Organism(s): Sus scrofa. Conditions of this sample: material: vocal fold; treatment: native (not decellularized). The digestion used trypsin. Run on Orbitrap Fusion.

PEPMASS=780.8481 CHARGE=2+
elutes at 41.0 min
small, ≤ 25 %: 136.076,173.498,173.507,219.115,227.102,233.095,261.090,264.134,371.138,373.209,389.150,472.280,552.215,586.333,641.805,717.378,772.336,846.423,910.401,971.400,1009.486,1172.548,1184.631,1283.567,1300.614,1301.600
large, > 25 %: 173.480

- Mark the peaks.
  373.209	y3
1009.486	y9
233.095	a2
1172.548	y10
389.150	b3
846.423	y8
717.378	y7
641.805	y11-H2O++
261.090	b2
1300.614	y11
1283.567	y11-NH3
552.215	b4
472.280	y4
772.336	prec-NH3++
136.076	immonium Y
371.138	b3-H2O

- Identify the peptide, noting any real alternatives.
  C(+58.01)VQYYEGSTVPEK [99%]

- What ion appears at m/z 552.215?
  Peak at m/z 552.215, assigned b4: the first 4 residues (CVQY), charge 1+.

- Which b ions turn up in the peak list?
  b2, b3 and b4.